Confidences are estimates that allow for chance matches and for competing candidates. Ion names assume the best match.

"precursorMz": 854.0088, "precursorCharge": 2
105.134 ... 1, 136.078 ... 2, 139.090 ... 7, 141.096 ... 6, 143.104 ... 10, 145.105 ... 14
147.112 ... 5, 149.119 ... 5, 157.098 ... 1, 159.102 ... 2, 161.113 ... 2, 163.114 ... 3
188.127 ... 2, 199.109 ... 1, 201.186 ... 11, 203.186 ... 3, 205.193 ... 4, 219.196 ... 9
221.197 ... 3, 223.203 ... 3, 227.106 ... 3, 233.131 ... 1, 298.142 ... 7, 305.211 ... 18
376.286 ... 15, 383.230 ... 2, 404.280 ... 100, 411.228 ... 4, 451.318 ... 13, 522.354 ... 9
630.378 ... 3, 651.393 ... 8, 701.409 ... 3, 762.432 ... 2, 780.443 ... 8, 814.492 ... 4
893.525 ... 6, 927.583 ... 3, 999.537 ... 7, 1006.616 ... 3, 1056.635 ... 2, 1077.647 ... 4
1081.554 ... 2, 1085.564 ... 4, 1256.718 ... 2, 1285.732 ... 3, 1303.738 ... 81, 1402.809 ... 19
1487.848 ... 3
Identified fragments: nothing assigned
Top candidate: no confident match

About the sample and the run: The study's record names Lupinus albus and Lupinus mutabilis. Axes ground in liquid nitrogen, Tris buffer extraction, TCA/acetone precipitation, FASP digestion, iTRAQ 8plex labelling, pooled, high-pH reversed-phase fractionation (25 fractions), LC-MS/MS on Q Exactive. Conditions of this sample: material: embryonic axes; time: 96 h in vitro culture; medium: Heller medium. Cleaved with trypsin. Which instrument? Q Exactive.